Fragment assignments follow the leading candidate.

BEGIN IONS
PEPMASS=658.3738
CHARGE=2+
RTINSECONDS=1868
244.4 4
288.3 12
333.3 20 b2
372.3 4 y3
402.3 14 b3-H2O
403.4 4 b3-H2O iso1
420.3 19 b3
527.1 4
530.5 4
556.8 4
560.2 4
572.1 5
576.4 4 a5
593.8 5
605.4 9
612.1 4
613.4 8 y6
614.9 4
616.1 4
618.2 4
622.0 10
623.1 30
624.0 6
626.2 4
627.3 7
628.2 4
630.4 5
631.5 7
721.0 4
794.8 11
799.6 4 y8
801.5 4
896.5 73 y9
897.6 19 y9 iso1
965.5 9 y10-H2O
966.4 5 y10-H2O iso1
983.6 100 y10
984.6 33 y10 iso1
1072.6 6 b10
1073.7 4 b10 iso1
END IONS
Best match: [+57.0215]-FKSPSVAVAQPK, probability 85%
Modifications: carbamidomethylation on the N-terminus
Chemical formula: C60H98N16O17
Mass error: +2.6 ppm
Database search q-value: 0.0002
Source protein: Electrogenic aspartate/glutamate antiporter SLC25A12, mitochondrial (Slc25a12, Q8BH59)
Position in protein: 660-671
Species: Mus musculus
Neutral mass: 1314.733 Da
Order not fixed by the main ion series: F1-K2, S5-V6, A7-A9, P11-K12

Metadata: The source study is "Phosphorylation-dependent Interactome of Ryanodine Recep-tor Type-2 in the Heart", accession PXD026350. Sample source (organism): Mus musculus. Sample conditions: material: heart ventricle lysate; treatment: no antibody (beads only). Protease: trypsin. MS/MS on LTQ Orbitrap Discovery, fragmentation by CID. Fragment tolerance: 0.5 m/z.